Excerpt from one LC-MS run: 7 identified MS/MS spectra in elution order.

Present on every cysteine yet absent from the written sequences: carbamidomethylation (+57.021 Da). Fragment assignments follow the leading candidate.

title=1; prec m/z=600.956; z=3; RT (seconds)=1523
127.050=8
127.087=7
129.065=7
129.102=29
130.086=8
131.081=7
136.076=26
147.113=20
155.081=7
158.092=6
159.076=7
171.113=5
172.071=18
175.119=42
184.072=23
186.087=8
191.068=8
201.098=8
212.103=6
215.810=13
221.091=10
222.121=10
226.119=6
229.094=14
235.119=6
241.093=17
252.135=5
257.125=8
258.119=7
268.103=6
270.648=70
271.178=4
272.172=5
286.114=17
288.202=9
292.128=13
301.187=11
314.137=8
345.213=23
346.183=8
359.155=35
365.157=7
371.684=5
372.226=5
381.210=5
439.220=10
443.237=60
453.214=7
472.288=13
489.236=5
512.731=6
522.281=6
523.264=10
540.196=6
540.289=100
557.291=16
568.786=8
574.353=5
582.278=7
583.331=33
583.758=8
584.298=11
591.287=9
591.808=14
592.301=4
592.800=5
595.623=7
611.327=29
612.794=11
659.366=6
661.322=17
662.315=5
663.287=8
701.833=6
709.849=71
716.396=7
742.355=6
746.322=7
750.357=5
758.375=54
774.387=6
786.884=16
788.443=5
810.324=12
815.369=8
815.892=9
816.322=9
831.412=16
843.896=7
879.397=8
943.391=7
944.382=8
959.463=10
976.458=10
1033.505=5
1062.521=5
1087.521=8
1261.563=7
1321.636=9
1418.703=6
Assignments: 127.09 = internal GP-CO; 136.08 = imm Y; 155.08 = internal GP; 158.09 = y1-NH3; 172.07 = b3; 175.12 = y1; 186.09 = internal QG; 201.10 = a4; 212.10 = internal GGP; 221.09 = internal GY; 222.12 = y5++; 229.09 = b4; 235.12 = internal PH; 252.14 = internal GPP; 257.13 = internal QQ; 258.12 = a5; 268.10 = b5-H2O; 270.65 = y6++; 286.11 = b5; 292.13 = internal GYA; 346.18 = y4; 365.16 = b6-H2O; 443.24 = y5; 523.26 = y6-NH3; 540.29 = y6; 611.33 = y7; 612.79 = y12++; 661.32 = y13++; 709.85 = y14++; 758.38 = y15++; 774.39 = y8; 786.88 = y16++; 831.41 = y9; 843.90 = y18++; 959.46 = y10; 1087.52 = y11; 1261.56 = b14; 1321.64 = y13; 1418.70 = y14
Ranked matches:
- GGGGGPPPHQQGYAPPGGGR (very strong, 99%)
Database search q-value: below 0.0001

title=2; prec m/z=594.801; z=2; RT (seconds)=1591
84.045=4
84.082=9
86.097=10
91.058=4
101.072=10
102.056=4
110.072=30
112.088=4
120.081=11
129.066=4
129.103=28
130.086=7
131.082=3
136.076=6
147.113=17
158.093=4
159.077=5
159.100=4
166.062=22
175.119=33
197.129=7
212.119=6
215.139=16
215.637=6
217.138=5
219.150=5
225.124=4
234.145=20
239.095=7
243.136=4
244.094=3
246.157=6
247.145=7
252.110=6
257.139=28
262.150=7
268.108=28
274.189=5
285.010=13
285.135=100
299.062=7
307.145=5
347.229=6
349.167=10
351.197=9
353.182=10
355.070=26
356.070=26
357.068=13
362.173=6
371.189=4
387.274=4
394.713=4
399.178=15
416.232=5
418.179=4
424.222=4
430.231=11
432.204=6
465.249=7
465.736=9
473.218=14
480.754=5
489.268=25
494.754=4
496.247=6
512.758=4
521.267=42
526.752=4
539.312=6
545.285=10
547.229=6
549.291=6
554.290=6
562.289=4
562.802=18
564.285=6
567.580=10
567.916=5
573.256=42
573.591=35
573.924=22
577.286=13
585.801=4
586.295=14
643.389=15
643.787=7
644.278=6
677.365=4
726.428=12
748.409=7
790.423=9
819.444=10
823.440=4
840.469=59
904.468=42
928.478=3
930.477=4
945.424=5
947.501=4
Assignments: 84.05 = imm Q-NH3; 86.10 = imm L/I; 101.07 = imm Q; 110.07 = imm H; 112.09 = imm R-NH3; 120.08 = imm F; 158.09 = y1-NH3; 175.12 = y1; 257.14 = a2; 274.19 = y2; 285.14 = b2; 387.27 = y3; 399.18 = b3; 489.27 = y9-CH4SO++; 512.76 = y9-NH3++; 521.27 = y9++; 562.80 = p-CH4SO++; 585.80 = p-H2O++; 643.39 = y6; 726.43 = y7-CH4SO; 790.42 = y7; 840.47 = y8-CH4SO; 904.47 = y8
Ranked matches:
- FHNM[Oxidation]GAQLVR (very strong, 99%)
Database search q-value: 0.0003
Further peaks fit a co-eluting peptide: EIQAALKECK, 2+, precursor 595.32. Ions: 147.11 = y1; 243.14 = b2; 307.15 = y2; 564.29 = y4; 677.37 = y5; 819.44 = y7; 947.50 = y8

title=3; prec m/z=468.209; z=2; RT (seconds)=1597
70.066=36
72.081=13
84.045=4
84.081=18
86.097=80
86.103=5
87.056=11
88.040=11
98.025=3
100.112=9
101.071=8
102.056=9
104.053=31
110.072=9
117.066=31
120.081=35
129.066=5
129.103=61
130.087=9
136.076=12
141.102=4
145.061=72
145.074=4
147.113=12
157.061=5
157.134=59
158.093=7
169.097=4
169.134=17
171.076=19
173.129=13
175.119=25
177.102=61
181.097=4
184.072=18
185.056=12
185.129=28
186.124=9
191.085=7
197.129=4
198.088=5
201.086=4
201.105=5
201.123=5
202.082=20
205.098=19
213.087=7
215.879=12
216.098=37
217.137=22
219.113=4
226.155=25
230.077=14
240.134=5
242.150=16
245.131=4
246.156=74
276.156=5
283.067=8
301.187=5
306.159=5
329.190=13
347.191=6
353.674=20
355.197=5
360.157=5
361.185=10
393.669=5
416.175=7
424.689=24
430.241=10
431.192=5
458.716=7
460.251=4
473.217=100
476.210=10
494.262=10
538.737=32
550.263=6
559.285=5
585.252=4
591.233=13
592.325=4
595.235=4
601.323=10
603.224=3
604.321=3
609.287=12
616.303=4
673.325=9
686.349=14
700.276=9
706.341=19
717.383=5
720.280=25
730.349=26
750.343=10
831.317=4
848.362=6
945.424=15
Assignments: 70.07 = imm P; 84.05 = imm E-H2O; 84.08 = imm K-NH3; 87.06 = a1; 88.04 = imm D; 102.06 = imm E; 120.08 = imm F; 129.10 = y1-H2O; 130.09 = y1-NH3; 147.11 = y1; 202.08 = a2; 230.08 = b2; 276.16 = y2; 347.19 = y3; 353.67 = y6++; 494.26 = y4; 609.29 = y5; 706.34 = y6
Ranked matches:
- NDPDFAEK (strong, 90%)
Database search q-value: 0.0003
Further peaks fit a co-eluting peptide: SGAIMPKEDDDAR, 3+, precursor 468.89. Ions: 145.06 = b2; 175.12 = y1; 216.10 = b3; 246.16 = y2; 361.19 = y3; 476.21 = y4; 591.23 = y5; 720.28 = y6; 945.42 = y8

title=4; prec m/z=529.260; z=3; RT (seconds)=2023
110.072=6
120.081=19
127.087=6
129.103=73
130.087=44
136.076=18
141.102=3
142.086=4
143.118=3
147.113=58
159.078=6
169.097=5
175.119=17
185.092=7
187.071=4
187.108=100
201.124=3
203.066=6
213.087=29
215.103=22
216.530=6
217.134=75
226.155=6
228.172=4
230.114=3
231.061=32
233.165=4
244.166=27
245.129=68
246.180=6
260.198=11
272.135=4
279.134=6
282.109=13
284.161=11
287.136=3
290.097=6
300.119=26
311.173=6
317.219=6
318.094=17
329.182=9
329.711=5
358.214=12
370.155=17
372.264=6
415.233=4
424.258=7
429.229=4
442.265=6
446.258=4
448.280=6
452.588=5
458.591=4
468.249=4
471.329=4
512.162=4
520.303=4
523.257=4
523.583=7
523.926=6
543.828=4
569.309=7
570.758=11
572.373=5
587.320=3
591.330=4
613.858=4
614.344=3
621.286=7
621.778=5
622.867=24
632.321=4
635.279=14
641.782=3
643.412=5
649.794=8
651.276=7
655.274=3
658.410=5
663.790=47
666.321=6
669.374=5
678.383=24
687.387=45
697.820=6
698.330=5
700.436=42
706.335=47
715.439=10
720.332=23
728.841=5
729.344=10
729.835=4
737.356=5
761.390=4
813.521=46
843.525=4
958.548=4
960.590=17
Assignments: 120.08 = imm F; 129.10 = y1-H2O; 130.09 = y1-NH3; 136.08 = imm Y; 147.11 = y1; 260.20 = y2; 272.14 = b2; 317.22 = y3; 429.23 = y4-NH3; 446.26 = y4; 468.25 = y8++; 523.26 = p-H2O+++; 523.58 = p-NH3+++; 570.76 = b9++; 632.32 = y6; 635.28 = b10++; 651.28 = b5; 655.27 = b11-NH3++; 663.79 = b11++; 706.34 = y12-H2O++; 720.33 = b12++; 761.39 = y7-H2O
Ranked matches:
- RDTYDRFGEEGLK (very strong, 99%)
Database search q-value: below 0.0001
Further peaks fit a co-eluting peptide: DVEGTKDKGPLSTLK, 3+, precursor 529.96. Ions: 215.10 = b2; 448.28 = y4; 658.41 = y6; 715.44 = y7; 843.53 = y8

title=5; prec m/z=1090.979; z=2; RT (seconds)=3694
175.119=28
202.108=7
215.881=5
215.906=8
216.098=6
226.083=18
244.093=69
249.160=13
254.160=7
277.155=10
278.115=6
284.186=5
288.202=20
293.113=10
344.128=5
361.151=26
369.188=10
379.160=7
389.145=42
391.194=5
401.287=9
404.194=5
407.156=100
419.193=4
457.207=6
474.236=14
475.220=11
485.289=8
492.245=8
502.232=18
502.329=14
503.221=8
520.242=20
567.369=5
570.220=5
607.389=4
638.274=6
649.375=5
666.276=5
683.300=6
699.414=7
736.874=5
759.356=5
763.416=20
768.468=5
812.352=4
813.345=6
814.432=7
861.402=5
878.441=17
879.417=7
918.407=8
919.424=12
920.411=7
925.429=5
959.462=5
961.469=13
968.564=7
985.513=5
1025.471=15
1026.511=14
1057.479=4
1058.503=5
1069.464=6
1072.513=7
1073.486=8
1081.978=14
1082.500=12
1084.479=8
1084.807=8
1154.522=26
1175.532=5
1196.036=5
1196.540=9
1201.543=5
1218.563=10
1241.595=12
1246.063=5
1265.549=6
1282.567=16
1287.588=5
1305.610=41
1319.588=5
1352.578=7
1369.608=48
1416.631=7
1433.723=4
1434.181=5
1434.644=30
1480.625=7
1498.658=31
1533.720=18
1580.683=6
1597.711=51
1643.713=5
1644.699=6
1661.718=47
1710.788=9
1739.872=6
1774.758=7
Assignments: 175.12 = y1; 216.10 = a2; 226.08 = b2-H2O; 244.09 = b2; 249.16 = internal YI-CO; 277.16 = internal YI; 278.12 = internal NY; 288.20 = y2; 293.11 = internal YE; 379.16 = a3; 389.15 = b3-H2O; 401.29 = y3; 407.16 = b3; 492.25 = a4; 502.23 = b4-H2O; 502.33 = y4; 503.22 = b4-NH3; 520.24 = b4; 649.38 = y5; 666.28 = b5-NH3; 683.30 = b5; 699.41 = y6-CH4SO; 763.42 = y6; 812.35 = b6; 861.40 = y7-NH3; 878.44 = y7; 1025.47 = y8; 1081.98 = p-H2O++; 1154.52 = y9; 1265.55 = y10-NH3; 1282.57 = y10; 1305.61 = y11-CH4SO; 1352.58 = y11-NH3; 1369.61 = y11; 1434.64 = y12-CH4SO; 1480.63 = y12-H2O; 1498.66 = y12; 1597.71 = y13-CH4SO; 1643.71 = y13-H2O; 1644.70 = y13-NH3; 1661.72 = y13
Ranked matches:
- ENYIYESQEM[Oxidation]DNM[Oxidation]TLLR (very strong, 99%)
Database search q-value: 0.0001

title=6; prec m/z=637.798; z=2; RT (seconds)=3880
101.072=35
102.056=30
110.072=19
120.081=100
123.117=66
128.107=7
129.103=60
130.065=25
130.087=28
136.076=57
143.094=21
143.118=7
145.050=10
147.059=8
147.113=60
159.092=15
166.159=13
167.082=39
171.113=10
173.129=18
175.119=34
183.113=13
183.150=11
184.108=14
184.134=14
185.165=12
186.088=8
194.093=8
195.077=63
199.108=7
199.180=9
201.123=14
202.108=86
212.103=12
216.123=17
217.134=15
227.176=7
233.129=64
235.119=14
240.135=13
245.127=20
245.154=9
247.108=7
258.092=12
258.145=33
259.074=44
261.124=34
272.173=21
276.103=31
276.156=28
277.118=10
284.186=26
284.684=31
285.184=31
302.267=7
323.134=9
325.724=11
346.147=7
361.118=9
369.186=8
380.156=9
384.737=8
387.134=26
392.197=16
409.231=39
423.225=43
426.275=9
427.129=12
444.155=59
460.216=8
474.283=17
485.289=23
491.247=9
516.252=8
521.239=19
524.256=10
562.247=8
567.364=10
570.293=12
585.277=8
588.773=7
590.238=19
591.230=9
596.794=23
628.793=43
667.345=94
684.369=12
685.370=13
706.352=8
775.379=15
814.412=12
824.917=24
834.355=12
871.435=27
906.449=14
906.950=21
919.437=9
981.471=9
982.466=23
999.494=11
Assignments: 101.07 = a1; 102.06 = imm E; 120.08 = imm F; 129.10 = y1-H2O; 130.09 = y1-NH3; 147.11 = y1; 212.10 = b2-CH4SO; 258.09 = b2-H2O; 258.15 = y2-H2O; 259.07 = b2-NH3; 276.10 = b2; 276.16 = y2; 387.13 = b3-NH3; 392.20 = internal FPF; 423.23 = y3; 444.16 = b4-NH3; 491.25 = y8-H2O++; 521.24 = internal PFFE; 570.29 = y4; 590.24 = b5-H2O; 628.79 = p-H2O++; 667.35 = y5; 814.41 = y6; 834.36 = b7-H2O; 871.44 = y7; 982.47 = y8-NH3; 999.49 = y8
Ranked matches:
- QM[Oxidation]QGFPFFEK (very strong, 99%)
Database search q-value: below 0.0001

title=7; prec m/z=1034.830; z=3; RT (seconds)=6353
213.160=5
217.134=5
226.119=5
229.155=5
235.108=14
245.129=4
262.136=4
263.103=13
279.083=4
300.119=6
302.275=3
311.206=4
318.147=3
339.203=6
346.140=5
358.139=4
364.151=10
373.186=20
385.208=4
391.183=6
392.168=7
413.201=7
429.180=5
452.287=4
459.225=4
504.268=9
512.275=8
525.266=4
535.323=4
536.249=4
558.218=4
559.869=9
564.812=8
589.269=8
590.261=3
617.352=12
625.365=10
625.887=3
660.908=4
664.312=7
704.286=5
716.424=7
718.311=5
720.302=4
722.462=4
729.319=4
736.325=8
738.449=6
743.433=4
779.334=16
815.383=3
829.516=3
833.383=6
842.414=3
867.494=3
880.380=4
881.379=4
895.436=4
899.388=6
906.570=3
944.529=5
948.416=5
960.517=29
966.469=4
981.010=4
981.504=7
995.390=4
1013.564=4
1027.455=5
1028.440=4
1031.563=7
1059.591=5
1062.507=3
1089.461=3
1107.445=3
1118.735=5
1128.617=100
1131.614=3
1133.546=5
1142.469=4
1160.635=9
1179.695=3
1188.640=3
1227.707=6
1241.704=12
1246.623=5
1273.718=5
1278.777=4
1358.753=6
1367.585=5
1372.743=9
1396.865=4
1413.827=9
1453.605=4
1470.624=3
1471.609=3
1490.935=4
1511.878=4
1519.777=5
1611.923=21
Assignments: 213.16 = internal IV; 217.13 = internal PF-CO; 235.11 = a2; 245.13 = internal PF; 263.10 = b2; 279.08 = internal M[Oxidation]M; 300.12 = internal DPS; 346.14 = b3-H2O; 364.15 = b3; 373.19 = internal PFQ; 391.18 = y3; 392.17 = internal LM[Oxidation]M; 413.20 = internal LPSD; 504.27 = y4; 512.28 = internal PSDIV; 536.25 = internal PFQY; 564.81 = y10++; 589.27 = internal PSGSLM[Oxidation]; 590.26 = b5-H2O; 617.35 = y5; 664.31 = internal PFQYQ; 716.42 = y6; 736.33 = b6; 779.33 = internal PFQYQD; 881.38 = b7-H2O; 899.39 = b7; 944.53 = y8; 981.01 = y18++; 981.50 = y18++ isotope; 1013.56 = y9-H2O; 1027.46 = b8; 1031.56 = y9; 1128.62 = y10; 1241.70 = y11; 1372.74 = y12; 1453.61 = b13-NH3; 1470.62 = b13; 1519.78 = y13
Ranked matches:
- DFTPFQYQDPSGSLM[Oxidation]MLPSDIVLLEDK (strong, 95%)
- DFTPFQYQDPSGSLMM[Oxidation]LPSDIVLLEDK (very weak, 5%)
The doubt is over which residue is modified.
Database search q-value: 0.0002

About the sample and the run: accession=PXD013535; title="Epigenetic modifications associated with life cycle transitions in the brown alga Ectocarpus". The sample was obtained from Ectocarpus siliculosus. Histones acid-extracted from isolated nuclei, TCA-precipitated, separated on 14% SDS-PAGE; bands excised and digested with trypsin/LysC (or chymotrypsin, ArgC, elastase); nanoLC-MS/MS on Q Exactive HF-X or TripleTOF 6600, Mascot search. The proteins were cleaved with trypsin. Spectra from Q Exactive HF-X, fragmentation method HCD.